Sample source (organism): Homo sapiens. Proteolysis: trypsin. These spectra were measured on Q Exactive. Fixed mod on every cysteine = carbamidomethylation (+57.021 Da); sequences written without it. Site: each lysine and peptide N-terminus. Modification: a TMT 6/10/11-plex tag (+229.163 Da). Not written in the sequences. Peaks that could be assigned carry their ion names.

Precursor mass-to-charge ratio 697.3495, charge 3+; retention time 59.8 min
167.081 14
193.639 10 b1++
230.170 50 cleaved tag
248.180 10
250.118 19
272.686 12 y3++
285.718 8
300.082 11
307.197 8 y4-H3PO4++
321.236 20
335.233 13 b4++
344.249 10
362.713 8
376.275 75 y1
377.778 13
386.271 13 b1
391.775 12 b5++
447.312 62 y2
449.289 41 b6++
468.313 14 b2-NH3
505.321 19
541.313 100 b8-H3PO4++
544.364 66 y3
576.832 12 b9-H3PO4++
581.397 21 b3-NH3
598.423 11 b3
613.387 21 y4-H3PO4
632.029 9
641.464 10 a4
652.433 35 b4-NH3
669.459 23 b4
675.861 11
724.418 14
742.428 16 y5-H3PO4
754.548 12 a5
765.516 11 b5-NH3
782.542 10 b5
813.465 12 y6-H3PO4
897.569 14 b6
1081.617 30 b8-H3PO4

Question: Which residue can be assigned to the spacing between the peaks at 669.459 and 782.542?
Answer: A difference of 113.083 is observed; it matches leucine or isoleucine (L/I), residue mass 113.084.

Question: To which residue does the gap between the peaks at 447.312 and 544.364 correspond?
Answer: Here the gap is 97.052, a match for proline (P) with its residue mass of 97.053.

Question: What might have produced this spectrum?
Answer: RVIAIDS(ph)DAES(ph)PAK (firm)

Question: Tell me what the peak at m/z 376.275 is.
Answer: The peak at m/z 376.275 belongs to y1, i.e. the last residue (K), charge 1+.

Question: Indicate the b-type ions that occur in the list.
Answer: b1, b3, b4, b5 and b6.

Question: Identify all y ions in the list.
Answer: y1, y2 and y3.

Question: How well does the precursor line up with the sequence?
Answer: With a calculated m/z of 697.3494, the error comes to +0.2 ppm.